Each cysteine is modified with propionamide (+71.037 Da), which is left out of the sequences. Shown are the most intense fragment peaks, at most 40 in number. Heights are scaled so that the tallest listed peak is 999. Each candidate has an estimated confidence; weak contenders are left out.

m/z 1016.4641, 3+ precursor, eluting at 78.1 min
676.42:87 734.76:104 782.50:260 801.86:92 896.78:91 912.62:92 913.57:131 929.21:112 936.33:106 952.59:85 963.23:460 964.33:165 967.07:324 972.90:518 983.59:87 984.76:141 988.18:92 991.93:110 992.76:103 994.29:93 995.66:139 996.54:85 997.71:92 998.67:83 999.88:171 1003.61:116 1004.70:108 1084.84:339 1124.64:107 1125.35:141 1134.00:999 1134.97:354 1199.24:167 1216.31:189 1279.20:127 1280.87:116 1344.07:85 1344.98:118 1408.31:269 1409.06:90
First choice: IADNHTPKELGM(ox)EEEDVIEVYQEQTGG, probability 60%
Neutral mass: 3046.370 Da
Ions assigned: 1134.00 [b20^2] | 972.90 [b25^3 or y26-18^3] | 963.23 [b17^2] | 782.50 [y7 or b14-18^2] | 913.57 [b16^2] | 1279.20 [b22^2] | 1124.64 [b20-18^2] | 1344.07 [b23^2]

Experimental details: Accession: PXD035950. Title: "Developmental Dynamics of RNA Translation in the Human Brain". The analysed material came from Homo sapiens. Recorded for this sample: material: neurons. The digestion used trypsin. Precursors were fragmented using CID; instrument: LTQ Orbitrap Velos. Fragment masses are of low resolution, good to about 0.5 m/z.